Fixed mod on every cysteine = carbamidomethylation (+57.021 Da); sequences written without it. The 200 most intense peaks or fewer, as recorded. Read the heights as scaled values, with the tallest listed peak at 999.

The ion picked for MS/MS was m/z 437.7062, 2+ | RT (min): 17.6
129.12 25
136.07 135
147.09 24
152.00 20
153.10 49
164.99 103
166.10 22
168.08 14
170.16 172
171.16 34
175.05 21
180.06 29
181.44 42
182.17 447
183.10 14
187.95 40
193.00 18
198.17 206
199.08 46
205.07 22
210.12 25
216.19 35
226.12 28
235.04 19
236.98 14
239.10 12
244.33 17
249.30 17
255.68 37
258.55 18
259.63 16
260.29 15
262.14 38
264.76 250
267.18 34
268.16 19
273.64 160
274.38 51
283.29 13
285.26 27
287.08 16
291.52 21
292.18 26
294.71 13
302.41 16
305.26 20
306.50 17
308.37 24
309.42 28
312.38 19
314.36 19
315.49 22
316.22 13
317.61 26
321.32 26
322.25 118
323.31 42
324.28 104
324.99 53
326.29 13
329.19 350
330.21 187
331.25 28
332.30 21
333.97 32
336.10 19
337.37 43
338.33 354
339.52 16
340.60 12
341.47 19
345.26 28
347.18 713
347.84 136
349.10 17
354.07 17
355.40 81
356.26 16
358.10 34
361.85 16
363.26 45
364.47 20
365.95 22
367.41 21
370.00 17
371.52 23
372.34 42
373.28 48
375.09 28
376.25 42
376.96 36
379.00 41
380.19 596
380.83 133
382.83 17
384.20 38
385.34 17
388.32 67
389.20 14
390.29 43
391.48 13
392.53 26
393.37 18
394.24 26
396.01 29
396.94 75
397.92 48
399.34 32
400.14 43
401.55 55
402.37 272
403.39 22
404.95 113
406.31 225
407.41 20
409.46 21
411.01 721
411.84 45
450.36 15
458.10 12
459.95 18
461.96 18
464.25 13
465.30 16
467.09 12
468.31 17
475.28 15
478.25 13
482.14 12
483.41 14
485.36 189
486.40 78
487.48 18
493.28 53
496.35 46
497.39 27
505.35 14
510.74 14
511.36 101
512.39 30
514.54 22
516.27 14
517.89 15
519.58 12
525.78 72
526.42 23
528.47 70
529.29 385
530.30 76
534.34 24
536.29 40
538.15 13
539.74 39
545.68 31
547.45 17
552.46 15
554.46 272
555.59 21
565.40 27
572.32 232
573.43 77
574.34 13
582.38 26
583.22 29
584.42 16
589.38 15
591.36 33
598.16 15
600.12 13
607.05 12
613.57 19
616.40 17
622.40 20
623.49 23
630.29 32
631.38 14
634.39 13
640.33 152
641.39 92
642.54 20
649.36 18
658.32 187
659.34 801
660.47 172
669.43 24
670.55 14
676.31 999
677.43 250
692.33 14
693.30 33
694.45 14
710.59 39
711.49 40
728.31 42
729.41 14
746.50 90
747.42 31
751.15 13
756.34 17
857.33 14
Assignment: QSSSRFY
Assignment confidence: 0.99
Could also be: none
PTMs: none
Calculated monoisotopic mass: 873.3981 Da
Intensity explained: 39%
Backbone bonds with an ion: 6 of 6
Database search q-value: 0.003
Observed mass: 873.398 Da
Matched peaks: 136.07 = imm Y | 182.17 = y1+ | 198.17 = b2-H2O+ | 216.19 = b2+ | 273.64 = b5++ | 329.19 = y2+ | 347.18 = b6++ | 485.36 = y3+ | 486.40 = y3+ isotope | 529.29 = b5-NH3+ | 530.30 = b5-NH3+ isotope | 572.32 = y4+ | 573.43 = y4+ isotope | 659.34 = y5+ | 660.47 = y5+ isotope | 676.31 = b6-NH3+ | 677.43 = b6-NH3+ isotope | 693.30 = b6+ | 694.45 = b6+ isotope | 746.50 = y6+ | 747.42 = y6+ isotope

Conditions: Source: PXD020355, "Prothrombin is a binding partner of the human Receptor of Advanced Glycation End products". Sample from Homo sapiens. Conditions of this sample: material: plasma; extract: pull-down eluate, SDS-PAGE gel band, trypsin and chymotrypsin in-gel digest; fraction: gel spot 35. Protease used: chymotrypsin. Tandem mass spectra were obtained on LTQ Orbitrap by means of CID fragmentation. Fragments were measured at unit resolution, so match them within 0.5 m/z.